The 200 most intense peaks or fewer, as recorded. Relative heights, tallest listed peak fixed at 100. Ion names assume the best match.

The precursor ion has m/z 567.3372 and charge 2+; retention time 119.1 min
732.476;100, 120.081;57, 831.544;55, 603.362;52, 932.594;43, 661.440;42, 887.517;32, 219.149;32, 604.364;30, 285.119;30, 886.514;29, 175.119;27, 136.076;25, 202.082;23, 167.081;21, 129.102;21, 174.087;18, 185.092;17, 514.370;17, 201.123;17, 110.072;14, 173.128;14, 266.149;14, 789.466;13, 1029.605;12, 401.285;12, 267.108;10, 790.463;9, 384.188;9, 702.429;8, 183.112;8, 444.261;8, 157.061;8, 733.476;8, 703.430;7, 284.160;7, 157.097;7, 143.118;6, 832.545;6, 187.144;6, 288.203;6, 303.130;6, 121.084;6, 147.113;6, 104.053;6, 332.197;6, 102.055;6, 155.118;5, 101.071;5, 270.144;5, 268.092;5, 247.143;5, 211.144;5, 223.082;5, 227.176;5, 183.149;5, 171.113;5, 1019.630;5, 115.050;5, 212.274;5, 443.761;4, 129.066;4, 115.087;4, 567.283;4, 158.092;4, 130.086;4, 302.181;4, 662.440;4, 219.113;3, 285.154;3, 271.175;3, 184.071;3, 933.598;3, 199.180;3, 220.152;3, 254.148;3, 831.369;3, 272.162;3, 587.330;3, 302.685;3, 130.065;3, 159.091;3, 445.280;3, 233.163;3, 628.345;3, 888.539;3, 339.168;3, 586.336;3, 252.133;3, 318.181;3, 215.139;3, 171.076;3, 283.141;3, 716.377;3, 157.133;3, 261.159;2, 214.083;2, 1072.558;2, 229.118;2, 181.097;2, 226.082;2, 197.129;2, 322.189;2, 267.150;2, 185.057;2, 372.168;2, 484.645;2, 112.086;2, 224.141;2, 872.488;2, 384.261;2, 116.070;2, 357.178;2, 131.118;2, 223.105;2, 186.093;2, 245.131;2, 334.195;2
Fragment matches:
175.119 y1+
288.203 y2+
401.285 y3+
514.370 y4+
661.440 y5+
732.476 y6+
831.544 y7+
932.594 y8+
1019.630 y9+
202.082 b2+
303.130 b3+
158.092 y1-NH3+
271.175 y2-NH3+
384.261 y3-NH3+
184.071 b2-H2O+
185.057 b2-NH3+
285.119 b3-H2O+
384.188 b4-H2O+
174.087 a2+
143.118 internal-VA-CO
171.113 internal-VA
173.128 internal-TV-CO
183.112 internal-TV-H2O
199.180 internal-LL-CO
201.123 internal-TV
219.113 internal-AF
227.176 internal-LL
233.163 internal-FL-CO
254.148 internal-TVA-H2O
261.159 internal-FL
272.162 internal-TVA
318.181 internal-VAF
332.197 internal-AFL
445.280 internal-AFLL
112.086 Imm-R-NH3
120.081 Imm-F
121.084 Imm-F 13C
662.440 y5+ 13C
733.476 y6+ 13C
832.545 y7+ 13C
933.598 y8+ 13C
Plausible peptides: {"NSTVAFLLLR": "confident"}
PTMs: none
Molecular formula: C52H88N14O14
Monoisotopic mass: 1132.6604 Da
Error: -0.5 ppm
Matched intensity: 51%
Bonds covered: 9 of 9
Source protein: DENN domain-containing protein 3 (Dennd3, A2RT67)
Protein positions: 851-860
Species: Mus musculus
Precursor neutral mass: 1132.660 Da
Order taken from the database: none

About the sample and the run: In terms of species, the sample is from Mus musculus. The sample: genotype: wild type; material: spleen; extract: integral membrane fraction (carbonate-extracted); time: adult. Digested with trypsin.